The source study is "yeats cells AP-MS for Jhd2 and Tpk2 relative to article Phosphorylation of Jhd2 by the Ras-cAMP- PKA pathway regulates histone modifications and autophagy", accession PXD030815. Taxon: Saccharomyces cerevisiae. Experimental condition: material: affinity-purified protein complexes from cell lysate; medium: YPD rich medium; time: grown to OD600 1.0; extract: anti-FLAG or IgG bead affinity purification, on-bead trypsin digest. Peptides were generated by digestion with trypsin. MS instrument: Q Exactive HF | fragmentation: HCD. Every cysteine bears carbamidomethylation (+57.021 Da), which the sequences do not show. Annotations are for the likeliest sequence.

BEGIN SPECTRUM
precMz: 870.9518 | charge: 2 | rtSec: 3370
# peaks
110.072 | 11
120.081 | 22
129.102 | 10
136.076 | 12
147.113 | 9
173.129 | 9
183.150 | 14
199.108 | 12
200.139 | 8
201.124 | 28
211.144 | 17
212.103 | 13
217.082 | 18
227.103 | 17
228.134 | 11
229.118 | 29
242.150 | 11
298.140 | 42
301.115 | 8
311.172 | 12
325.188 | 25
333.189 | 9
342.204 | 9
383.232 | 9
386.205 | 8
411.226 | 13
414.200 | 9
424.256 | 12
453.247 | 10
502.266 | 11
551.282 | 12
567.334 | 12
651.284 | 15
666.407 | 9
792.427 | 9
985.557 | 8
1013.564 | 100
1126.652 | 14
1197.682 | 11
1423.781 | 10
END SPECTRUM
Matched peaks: y3 +ASR = 333.19; y9 = 1013.56; y10 +L = 1126.65; y11 +A = 1197.68; y13 +PE = 1423.78; b2 +SE = 217.08; PEA internal = 298.14; PEAL internal = 411.23
Best hit: SETPEALPILLEDASR
Confidence: very likely
Not ruled out: n/a
Mods: none
Chemical formula: C75H125N19O28
Monoisotopic mass: 1739.8941 Da
Order not fixed by the main ion series: S1-E2, P4-E5, P8-D13, A14-R16